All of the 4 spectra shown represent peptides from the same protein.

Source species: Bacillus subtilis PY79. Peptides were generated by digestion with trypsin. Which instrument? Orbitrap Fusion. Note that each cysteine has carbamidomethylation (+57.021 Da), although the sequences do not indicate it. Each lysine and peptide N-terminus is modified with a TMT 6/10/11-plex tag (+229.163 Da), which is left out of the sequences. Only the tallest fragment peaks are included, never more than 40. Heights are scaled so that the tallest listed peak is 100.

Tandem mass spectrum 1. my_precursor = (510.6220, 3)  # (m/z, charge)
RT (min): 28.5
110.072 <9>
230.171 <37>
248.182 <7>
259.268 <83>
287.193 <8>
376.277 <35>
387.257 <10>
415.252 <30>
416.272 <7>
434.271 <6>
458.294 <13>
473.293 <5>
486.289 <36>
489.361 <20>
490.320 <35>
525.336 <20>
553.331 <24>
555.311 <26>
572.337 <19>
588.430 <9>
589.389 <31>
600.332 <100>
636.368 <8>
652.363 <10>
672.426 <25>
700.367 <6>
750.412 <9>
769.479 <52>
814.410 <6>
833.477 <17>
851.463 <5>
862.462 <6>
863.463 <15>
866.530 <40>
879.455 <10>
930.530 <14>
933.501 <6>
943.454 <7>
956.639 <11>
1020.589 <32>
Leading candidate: GQANPPM[+15.9949]VNK [almost certain]
Peaks accounted for: tag ion (230.171), b1 (287.193), y1 (376.277), a2 (387.257), b2 (415.252), a3 (458.294), y2-NH3 (473.293), b3 (486.289), y2 (490.320), a4 (572.337), y3 (589.389), b4 (600.332), y4-CH4SO (672.426), y5-CH4SO (769.479), y5 (833.477), y6-CH4SO (866.530), y6 (930.530)

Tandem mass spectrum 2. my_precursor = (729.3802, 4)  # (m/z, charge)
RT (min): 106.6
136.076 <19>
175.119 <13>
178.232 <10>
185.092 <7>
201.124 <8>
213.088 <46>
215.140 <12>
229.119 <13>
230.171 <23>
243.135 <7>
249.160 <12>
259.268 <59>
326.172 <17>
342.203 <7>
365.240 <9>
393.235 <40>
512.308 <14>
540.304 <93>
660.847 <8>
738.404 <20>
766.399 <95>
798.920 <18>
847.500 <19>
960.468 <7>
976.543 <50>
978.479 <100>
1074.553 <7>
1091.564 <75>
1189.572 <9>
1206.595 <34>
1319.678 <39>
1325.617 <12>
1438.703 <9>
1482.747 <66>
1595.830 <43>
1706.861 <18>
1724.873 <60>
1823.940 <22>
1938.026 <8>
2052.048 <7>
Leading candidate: YFPEPDLVELYIDDEWKER [almost certain]
Peaks accounted for: imm(Y) (136.076), y1 (175.119), int PD-CO (185.092), int DL-CO (201.124), int PD (213.088), int EL-CO (215.140), int DL (229.119), tag ion (230.171), int EL (243.135), int PDL (326.172), int LVE (342.203), a1 (365.240), b1 (393.235), a2 (512.308), b2 (540.304), a4 (738.404), b4 (766.399), y4 (847.500), b6-H2O (960.468), y5 (976.543), b6 (978.479), y6-NH3 (1074.553), b7 (1091.564), y7-NH3 (1189.572), y7 (1206.595), b9 (1319.678), y9 (1482.747), b11 (1595.830), y11-H2O (1706.861), y11 (1724.873), b13 (1823.940), y14 (2052.048)

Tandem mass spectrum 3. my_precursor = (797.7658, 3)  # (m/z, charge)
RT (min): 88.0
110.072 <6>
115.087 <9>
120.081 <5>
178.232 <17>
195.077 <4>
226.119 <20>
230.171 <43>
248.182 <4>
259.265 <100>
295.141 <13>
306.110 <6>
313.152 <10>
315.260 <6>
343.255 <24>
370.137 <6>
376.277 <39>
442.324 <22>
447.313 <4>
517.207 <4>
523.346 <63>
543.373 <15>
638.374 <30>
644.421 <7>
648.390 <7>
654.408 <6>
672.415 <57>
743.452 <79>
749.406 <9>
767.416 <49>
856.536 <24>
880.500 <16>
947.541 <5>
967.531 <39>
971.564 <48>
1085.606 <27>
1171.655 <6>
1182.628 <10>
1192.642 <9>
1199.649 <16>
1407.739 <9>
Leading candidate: LVTEALDNNPQSIEDFK [almost certain]
Peaks accounted for: imm(F) (120.081), int PQ (226.119), tag ion (230.171), int PQS-H2O (295.141), int PQS (313.152), a1 (315.260), b1 (343.255), y1 (376.277), b2 (442.324), y2 (523.346), b3 (543.373), y3 (638.374), a4 (644.421), b4-H2O (654.408), b4 (672.415), b5 (743.452), y4-H2O (749.406), y4 (767.416), b6 (856.536), y5 (880.500), y6 (967.531), b7 (971.564), b8 (1085.606), a9 (1171.655), b9-NH3 (1182.628), y8 (1192.642), b9 (1199.649), b11-NH3 (1407.739)

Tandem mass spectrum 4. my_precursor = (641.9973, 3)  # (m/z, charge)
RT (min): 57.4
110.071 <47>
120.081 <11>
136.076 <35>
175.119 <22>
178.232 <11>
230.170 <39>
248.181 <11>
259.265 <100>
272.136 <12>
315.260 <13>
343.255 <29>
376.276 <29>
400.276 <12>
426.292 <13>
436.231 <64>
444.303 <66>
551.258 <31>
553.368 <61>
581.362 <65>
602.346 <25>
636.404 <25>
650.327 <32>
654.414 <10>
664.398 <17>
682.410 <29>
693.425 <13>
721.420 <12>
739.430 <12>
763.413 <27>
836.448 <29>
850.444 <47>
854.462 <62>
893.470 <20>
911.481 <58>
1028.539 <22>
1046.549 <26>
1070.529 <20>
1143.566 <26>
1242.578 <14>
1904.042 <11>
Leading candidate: LTHTGDGYSLVDFNR [almost certain]
Peaks accounted for: imm(H) (110.071), imm(F) (120.081), imm(Y) (136.076), y1 (175.119), tag ion (230.170), y2-NH3 (272.136), a1 (315.260), b1 (343.255), b2-H2O (426.292), y3 (436.231), b2 (444.303), y4 (551.258), a3 (553.368), b3 (581.362), y5 (650.327), a4 (654.414), b4-H2O (664.398), b4 (682.410), b5-H2O (721.420), b5 (739.430), y6 (763.413), b6-H2O (836.448), y7 (850.444), b6 (854.462), b7-H2O (893.470), b7 (911.481), y9 (1070.529), b9-H2O (1143.566), y11 (1242.578)

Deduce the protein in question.
Aspartyl/glutamyl-tRNA(Asn/Gln) amidotransferase subunit B (gatB, O30509).

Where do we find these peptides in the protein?
LTHTGDGYSLVDFNR (130-144), YFPEPDLVELYIDDEWKER (270-288), LVTEALDNNPQSIEDFK (422-438), GQANPPMVNK (458-467).

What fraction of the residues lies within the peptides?
Coverage = 61/476 residues = 13%.